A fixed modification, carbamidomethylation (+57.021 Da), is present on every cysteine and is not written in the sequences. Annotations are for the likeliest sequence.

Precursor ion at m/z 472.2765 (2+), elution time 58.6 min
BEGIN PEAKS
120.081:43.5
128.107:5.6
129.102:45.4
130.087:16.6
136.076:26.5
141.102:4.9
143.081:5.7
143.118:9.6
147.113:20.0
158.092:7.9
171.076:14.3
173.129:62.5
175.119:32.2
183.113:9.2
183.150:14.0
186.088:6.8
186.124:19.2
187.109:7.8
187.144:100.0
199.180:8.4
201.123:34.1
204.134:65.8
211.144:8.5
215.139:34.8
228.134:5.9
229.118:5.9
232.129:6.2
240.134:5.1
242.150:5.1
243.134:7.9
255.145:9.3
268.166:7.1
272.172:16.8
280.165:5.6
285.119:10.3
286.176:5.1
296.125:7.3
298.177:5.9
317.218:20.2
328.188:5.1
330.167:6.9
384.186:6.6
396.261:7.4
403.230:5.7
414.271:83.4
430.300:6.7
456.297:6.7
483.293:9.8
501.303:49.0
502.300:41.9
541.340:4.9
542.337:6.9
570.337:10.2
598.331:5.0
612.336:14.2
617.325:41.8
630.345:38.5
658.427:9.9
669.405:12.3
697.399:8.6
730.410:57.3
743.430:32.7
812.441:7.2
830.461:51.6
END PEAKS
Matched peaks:
147.11,y1 +K
204.13,y2 +G
317.22,y3 +L
414.27,y4 +P
501.30,y5 +S
630.35,y6 +E
743.43,y7 +I
830.46,y8 +S
201.12,b2 +IS
129.10,y1-H2O
130.09,y1-NH3
186.12,y2-H2O
187.11,y2-NH3
396.26,y4-H2O
483.29,y5-H2O
242.15,y5-H2O++
612.34,y6-H2O
183.11,b2-H2O
173.13,a2
183.15,PL-CO internal
211.14,PL internal
215.14,IE-CO internal
243.13,IE internal
268.17,PLG internal
280.17,SPL-H2O internal
298.18,SPL internal
330.17,SIE internal
Best candidate: ISIESPLGK (firm, 99%)
PTMs: none
Mass error: -0.2 ppm
Explained intensity: 54%
Bond coverage: 8 of 8
Residues the ladder does not order: none

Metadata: Conditions of this sample: organism: Clostridium kluyveri-dominated enrichment culture; material: cell pellet; medium: mineral medium. Digest: trypsin. Acquisition details: instrument Q Exactive, fragmentation HCD.